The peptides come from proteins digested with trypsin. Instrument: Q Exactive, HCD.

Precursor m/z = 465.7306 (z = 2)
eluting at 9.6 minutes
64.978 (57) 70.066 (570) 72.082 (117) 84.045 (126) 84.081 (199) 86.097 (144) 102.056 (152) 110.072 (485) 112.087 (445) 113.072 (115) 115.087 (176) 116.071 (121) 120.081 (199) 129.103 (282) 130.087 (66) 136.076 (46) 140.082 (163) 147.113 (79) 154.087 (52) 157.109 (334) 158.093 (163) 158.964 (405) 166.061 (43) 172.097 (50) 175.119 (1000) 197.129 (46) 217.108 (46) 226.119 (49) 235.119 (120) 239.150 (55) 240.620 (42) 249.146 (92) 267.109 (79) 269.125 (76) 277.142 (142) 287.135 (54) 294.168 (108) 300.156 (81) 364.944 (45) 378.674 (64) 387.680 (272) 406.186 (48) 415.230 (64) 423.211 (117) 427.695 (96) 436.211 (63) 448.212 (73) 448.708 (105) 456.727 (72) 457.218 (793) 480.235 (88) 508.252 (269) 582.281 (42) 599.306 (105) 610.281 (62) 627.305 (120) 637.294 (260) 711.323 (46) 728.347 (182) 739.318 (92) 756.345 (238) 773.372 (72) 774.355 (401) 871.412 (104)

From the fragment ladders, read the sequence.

The precursor has m/z 465.7306 and charge 2+, which gives a neutral mass of 929.447 Da.

The y-ion series, read from the C-terminus, with a start of 19.018 (water plus a proton):
y1 175.119: +156.101 = R
y ion 508.252: +333.133 = a gap that may be F + W, or M(+15.99) + W (this step gives no order)
y ion 637.294: +129.042 = E
y ion 774.355: +137.061 = H
End of the y ladder to MH+: 156.10 = R

b series from the N-terminal end, starting value H+ (1.007):
b2 294.168: +293.161 = a gap that may be H + R (this step gives no order)
b3 423.211: +129.043 = E
b4 480.235: +57.024 = G
b5 627.305: +147.070 = F
b6 756.345: +129.040 = E
Gap between the last b ion and the whole peptide (MH+, less water): 156.10 = R

This spectrum was matched to RHEGFER, which has a computed mass of 929.447 Da.

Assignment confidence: secure, 99%
What each peak is: 84.045 immonium E-H2O | 102.056 immonium E | 110.072 immonium H | 112.087 immonium R-NH3 | 120.081 immonium F | 157.109 y(1)-H2O+ | 158.093 y(1)-NH3+ | 175.119 y(1)+ | 240.620 b(4)++ | 267.109 int(HE) | 277.142 b(2)-NH3+ | 287.135 y(2)-NH3+ | 294.168 b(2)+ | 378.674 b(6)++ | 387.680 y(6)++ | 406.186 b(3)-NH3+ | 423.211 b(3)+ | 456.727 p-H2O++ | 457.218 p-NH3++ | 480.235 b(4)+ | 508.252 y(4)+ | 599.306 a(5)+ | 610.281 b(5)-NH3+ | 627.305 b(5)+ | 637.294 y(5)+ | 728.347 a(6)+ | 739.318 b(6)-NH3+ | 756.345 b(6)+ | 774.355 y(6)+